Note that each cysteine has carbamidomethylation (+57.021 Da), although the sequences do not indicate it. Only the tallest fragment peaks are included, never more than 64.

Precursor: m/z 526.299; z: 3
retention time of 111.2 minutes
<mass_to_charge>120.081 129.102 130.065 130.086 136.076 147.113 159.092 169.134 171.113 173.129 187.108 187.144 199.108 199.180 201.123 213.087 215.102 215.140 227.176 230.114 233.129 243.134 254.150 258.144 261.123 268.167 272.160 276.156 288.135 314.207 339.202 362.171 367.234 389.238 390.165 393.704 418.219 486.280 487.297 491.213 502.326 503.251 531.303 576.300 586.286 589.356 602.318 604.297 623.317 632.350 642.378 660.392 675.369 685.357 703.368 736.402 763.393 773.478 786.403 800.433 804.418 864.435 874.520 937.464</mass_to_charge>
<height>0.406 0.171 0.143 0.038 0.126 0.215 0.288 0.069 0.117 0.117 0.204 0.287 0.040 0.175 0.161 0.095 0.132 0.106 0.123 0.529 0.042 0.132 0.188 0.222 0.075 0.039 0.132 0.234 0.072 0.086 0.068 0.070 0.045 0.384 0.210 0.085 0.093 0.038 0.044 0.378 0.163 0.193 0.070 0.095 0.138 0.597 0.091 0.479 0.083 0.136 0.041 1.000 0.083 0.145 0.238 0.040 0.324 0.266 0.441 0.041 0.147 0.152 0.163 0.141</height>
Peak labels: 129.10 = y1-H2O | 130.09 = y1-NH3 | 136.08 = immonium Y | 147.11 = y1 | 171.11 = a2 | 173.13 = int(VT-CO) | 187.14 = int(TL-CO) | 199.11 = b2 | 201.12 = int(VT) | 215.14 = int(TL) | 233.13 = int(PY-CO) | 243.13 = int(EL) | 261.12 = int(PY) | 272.16 = y2-H2O | 314.21 = int(LVT) | 362.17 = b3 | 389.24 = y3 | 390.17 = int(PYE) | 487.30 = y9++ | 491.21 = b4 | 502.33 = y4 | 503.25 = int(PYEL) | 576.30 = a5 | 586.29 = b5-H2O | 589.36 = y5 | 602.32 = int(PYELV) | 604.30 = b5 | 642.38 = y6-H2O | 660.39 = y6 | 675.37 = a6 | 685.36 = b6-H2O | 703.37 = b6 | 773.48 = y7 | 786.40 = b7-H2O | 804.42 = b7 | 874.52 = y8
Sequence: TPYELVTLASIVE[Methyl]K [55%]

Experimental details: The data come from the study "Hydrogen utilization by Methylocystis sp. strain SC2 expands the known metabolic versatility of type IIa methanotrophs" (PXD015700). The sample under study is from Methylocystis hydrogenophila. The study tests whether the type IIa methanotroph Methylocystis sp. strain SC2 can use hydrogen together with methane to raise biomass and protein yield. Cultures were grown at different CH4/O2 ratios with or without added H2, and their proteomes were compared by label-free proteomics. The sample: strain: SC2; material: cells. Cleavage enzyme: trypsin. Acquired on Q Exactive.